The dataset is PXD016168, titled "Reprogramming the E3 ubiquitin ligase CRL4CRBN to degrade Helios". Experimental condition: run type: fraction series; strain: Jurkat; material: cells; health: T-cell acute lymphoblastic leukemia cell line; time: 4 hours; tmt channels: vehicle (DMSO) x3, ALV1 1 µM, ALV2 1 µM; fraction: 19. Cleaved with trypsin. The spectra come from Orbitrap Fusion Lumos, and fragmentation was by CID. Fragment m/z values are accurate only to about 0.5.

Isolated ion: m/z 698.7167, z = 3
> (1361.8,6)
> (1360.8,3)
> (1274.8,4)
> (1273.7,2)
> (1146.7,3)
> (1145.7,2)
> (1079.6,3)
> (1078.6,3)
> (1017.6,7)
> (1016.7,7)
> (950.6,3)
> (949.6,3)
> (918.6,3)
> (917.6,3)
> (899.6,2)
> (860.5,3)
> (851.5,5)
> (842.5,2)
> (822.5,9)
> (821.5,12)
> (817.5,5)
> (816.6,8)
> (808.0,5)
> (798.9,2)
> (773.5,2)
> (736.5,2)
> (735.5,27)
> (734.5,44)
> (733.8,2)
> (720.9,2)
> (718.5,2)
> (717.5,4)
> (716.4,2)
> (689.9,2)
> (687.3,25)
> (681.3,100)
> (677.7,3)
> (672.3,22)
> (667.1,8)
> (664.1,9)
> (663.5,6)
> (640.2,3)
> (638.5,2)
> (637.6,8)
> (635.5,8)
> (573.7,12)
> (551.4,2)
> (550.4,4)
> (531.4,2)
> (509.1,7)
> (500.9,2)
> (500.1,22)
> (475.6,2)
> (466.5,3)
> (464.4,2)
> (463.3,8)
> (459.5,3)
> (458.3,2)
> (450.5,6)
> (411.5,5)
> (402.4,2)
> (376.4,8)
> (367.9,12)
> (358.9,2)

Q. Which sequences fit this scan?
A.
1) [+229.1629]-TDTGIVTVEQSPSSSK[+229.1629] (near certain, 99%)

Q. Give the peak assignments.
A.
- 376.4: y1
- 463.3: y2
- 550.4: y3
- 734.5: y5
- 367.9: y5++
- 821.5: y6
- 411.5: y6++
- 949.6: y7
- 1078.6: y8
- 917.6: b7
- 1016.7: b8
- 509.1: b8++
- 1145.7: b9
- 573.7: b9++
- 1360.8: b11
- 681.3: b11++
- 500.1: b8-H2O++
- 672.3: b11-H2O++ or b11-NH3++
- 464.4: y2 13C
- 551.4: y3 13C
- 735.5: y5 13C